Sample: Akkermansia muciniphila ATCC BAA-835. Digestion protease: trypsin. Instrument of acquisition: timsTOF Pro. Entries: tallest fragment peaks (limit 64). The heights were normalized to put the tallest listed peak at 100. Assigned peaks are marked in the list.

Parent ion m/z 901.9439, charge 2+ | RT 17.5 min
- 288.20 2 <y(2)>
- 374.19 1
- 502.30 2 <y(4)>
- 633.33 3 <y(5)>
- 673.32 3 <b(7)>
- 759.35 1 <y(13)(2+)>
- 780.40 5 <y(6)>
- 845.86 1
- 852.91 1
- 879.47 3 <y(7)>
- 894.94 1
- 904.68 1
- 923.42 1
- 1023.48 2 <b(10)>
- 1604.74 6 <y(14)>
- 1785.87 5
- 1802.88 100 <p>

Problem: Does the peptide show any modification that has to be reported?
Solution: No modification to report.

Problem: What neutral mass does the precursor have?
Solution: Taking the proton mass 1.00728 off the m/z and then multiplying by 2 gives 1801.873 Da.

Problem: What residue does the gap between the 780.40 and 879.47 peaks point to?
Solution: Observed difference: 99.07. Matching residue: valine (V). Residue mass: 99.07.

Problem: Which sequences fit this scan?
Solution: VVSNGTDNHVFMVDLR, probability 0.99

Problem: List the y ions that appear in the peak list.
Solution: y2, y4, y5, y6, y7, y13 and y14.

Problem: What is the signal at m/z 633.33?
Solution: m/z 633.33: y(5), the last 5 residues (MVDLR), charge 1+.